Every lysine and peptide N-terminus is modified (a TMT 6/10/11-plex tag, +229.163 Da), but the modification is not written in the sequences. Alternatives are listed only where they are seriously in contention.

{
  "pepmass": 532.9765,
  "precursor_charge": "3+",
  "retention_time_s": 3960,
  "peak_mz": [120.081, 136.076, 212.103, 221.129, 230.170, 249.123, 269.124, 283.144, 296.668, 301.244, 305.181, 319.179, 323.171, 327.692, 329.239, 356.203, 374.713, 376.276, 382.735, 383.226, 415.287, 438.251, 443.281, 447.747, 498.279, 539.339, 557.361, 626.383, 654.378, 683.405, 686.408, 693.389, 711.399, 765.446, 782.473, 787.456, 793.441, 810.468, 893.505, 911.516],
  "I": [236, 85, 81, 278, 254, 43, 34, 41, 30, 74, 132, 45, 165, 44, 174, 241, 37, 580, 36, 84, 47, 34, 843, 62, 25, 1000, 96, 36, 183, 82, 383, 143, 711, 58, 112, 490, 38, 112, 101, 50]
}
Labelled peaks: 376.276 y1, 539.339 y2, 686.408 y3, 787.456 y4, 329.239 b1, 443.281 b2, 654.378 b4, 711.399 b5, 810.468 b6, 911.516 b7, 693.389 b5-H2O, 793.441 b6-NH3, 893.505 b7-H2O, 301.244 a1, 415.287 a2, 626.383 a4, 683.405 a5, 782.473 a6, 212.103 int. NP, 221.129 int. TF-CO, 249.123 int. TF, 269.124 int. PNG, 120.081 imm. F, 136.076 imm. Y, 230.170 whole tag
Hits:
* VNPNGVTFYK (prob. 0.99)
Chemical formula: C69[13C]8H119N15[15N]2O19; Calculated monoisotopic mass: 1595.9077 Da; Bond coverage: 8 of 9; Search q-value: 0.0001; Organism: Drosophila melanogaster; Residues whose order the peaks leave open: P3-N4

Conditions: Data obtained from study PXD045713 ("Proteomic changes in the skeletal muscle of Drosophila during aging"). Species sampled: Drosophila melanogaster. Recorded for this sample: run type: fraction series; strain: w1118; material: thorax (skeletal muscle), male; mixed conditions: age 1 week and 8 weeks; fraction: 6. The peptides result from digestion with trypsin. The spectra come from Orbitrap Fusion, and fragmentation was by HCD.